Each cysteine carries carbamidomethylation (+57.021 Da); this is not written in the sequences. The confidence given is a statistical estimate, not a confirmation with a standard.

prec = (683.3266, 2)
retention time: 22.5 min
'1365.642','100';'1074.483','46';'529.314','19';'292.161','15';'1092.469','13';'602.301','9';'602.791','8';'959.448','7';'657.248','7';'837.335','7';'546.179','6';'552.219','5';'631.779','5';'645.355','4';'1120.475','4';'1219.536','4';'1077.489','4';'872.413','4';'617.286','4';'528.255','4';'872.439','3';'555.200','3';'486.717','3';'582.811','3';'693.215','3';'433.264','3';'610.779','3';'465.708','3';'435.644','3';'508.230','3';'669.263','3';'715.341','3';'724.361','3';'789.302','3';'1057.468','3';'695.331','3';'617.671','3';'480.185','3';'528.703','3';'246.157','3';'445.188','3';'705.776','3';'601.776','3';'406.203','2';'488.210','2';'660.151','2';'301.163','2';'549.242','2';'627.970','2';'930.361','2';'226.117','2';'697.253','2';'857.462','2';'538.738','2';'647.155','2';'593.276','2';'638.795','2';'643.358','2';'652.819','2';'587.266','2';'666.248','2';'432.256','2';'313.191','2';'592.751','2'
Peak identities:
- 1365.642: prec
- 1074.483: y9
- 529.314: y4
- 292.161: b2
- 1092.469: a9
- 959.448: y8
- 837.335: b7
- 552.219: b9-17^2
- 1120.475: b9
- 1219.536: b10
- 872.413: y7
- 1057.468: y9-17
- 593.276: y10-17^2
- 643.358: y5
- 432.256: y3
Leading candidate: YKN(deam)SNDNPWVK, 0.95
Modifications: deamidation on N3
Chemical formula: C61H88N16O20
Monoisotopic mass: 1364.6361 Da
Share of listed intensity explained: 60%
Source protein: Cytochrome c1 (CCNA_00507, A0A0H3C704)
Location: 85-95

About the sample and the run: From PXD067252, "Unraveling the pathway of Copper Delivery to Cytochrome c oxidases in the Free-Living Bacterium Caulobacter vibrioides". Sampled organism(s): Caulobacter vibrioides NA1000. Conditions of this sample: strain: NA1000; material: whole cells. Cleaved with trypsin. Measurements were performed with timsTOF Pro as the instrument.